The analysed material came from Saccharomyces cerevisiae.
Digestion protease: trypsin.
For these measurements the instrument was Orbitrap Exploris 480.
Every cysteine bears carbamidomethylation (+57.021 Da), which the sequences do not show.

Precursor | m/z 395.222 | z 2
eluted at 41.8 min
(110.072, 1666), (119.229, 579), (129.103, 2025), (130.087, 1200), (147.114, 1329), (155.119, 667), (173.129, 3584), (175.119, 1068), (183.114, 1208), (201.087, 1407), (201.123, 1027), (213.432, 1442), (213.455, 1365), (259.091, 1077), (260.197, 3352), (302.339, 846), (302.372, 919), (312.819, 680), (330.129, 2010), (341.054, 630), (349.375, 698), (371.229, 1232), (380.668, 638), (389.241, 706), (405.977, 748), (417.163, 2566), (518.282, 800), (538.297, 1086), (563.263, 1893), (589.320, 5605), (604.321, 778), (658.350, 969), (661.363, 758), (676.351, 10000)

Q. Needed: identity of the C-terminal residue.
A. K, lysine.

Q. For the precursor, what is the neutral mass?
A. 788.429 Da, where the mass equals 2 times (m/z − 1.00728).

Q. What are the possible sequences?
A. LSAEELK, 99%

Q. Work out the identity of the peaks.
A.
129.103	y1-H2O
130.087	y1-NH3
147.114	y1
173.129	a2
183.114	b2-H2O
201.087	AE internal
201.123	b2
259.091	EE internal
260.197	y2
330.129	AEE internal
371.229	y3-H2O
389.241	y3
417.163	SAEE internal
518.282	y4
589.320	y5
676.351	y6

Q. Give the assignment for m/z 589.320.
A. m/z 589.320 is y5: the last 5 residues (AEELK), charge 1+.